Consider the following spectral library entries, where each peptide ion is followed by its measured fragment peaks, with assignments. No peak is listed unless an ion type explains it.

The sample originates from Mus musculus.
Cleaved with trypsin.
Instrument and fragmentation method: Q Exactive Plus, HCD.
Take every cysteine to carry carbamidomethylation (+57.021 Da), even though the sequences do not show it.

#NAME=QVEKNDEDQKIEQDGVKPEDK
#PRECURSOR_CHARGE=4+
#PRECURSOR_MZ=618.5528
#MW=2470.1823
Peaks
* 199.108 6 = internal PE-CO
* 200.139 30 = a2
* 210.124 11 = b2-H2O
* 211.108 8 = b2-NH3
* 227.102 13 = internal PE
* 228.134 8 = b2
* 243.133 6 = internal IE
* 244.092 7 = internal DQ
* 262.140 64 = y2
* 308.668 9 = y5^2
* 339.165 9 = b3-H2O
* 342.129 22 = internal PED
* 348.669 5 = b6-H2O^2
* 355.197 7 = internal KPE
* 386.713 46 = y7^2
* 467.264 5 = b4-H2O
* 470.224 20 = y4-H2O
* 470.704 9 = b8-H2O^2
* 487.216 6 = internal EKND
* 488.235 100 = y4
* 499.747 8 = y9-NH3^2
* 505.268 10 = y13^3
* 508.257 7 = y9^2
* 563.773 12 = y10-H2O^2
* 572.776 12 = y10^2
* 582.293 6 = b5-NH3
* 586.624 7 = y15^3
* 598.325 8 = y5-H2O
* 598.782 9 = b10-H2O^2
* 614.049 40 = prec-H2O^4
* 614.300 81 = prec-NH3^4
* 614.548 80 = prec-NH3^4 iso1
* 616.331 34 = y5
* 629.319 28 = y11^2
* 655.319 6 = b11-H2O^2
* 655.822 7 = b11-NH3^2
* 684.847 6 = y12-NH3^2
* 693.367 14 = y12^2
* 696.339 10 = b6-H2O
* 697.317 20 = b6-NH3
* 720.339 5 = b12-NH3^2
* 748.884 10 = y13-NH3^2
* 772.422 20 = y7
* 814.905 5 = y14^2
* 815.407 6 = y14^2 iso1
* 825.379 6 = b7-H2O
* 826.361 11 = b7-NH3
* 841.381 6 = b14-H2O^2
* 841.878 11 = b14-NH3^2
* 887.447 18 = y8
* 919.423 6 = b16-H2O^2
* 940.401 15 = b8-H2O
* 941.387 34 = b8-NH3
* 958.412 10 = b8
* 993.973 7 = y17^2
* 998.467 11 = y9-NH3
* 1015.509 7 = y9
* 1068.455 7 = b9-H2O
* 1069.448 10 = b9-NH3
* 1086.472 7 = b9
* 1144.542 10 = y10
* 1197.537 6 = b10-NH3
* 1257.640 6 = y11
ID confidence: secure, 99%